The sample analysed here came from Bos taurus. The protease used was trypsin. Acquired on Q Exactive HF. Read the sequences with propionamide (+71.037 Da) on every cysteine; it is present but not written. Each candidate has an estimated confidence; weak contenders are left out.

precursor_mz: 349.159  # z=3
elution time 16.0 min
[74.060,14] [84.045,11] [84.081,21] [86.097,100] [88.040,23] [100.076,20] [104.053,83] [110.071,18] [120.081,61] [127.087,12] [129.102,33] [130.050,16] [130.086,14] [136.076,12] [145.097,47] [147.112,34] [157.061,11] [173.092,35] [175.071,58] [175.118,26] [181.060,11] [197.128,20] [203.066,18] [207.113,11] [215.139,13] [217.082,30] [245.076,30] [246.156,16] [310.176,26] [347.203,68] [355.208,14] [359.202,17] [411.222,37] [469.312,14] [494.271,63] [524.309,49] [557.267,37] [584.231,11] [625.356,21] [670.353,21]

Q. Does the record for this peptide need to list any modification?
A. None to report.

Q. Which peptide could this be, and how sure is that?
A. MDEISDHAK
Match confidence: high

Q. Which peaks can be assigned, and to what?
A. 74.060 = y1++, 84.045 = immonium E-H2O, 84.081 = immonium K-NH3, 86.097 = immonium L/I, 88.040 = immonium D, 104.053 = immonium M, 110.071 = immonium H, 129.102 = y1-H2O+, 130.086 = y1-NH3+, 147.112 = y1+, 355.208 = y3+, 557.267 = y5+, 670.353 = y6+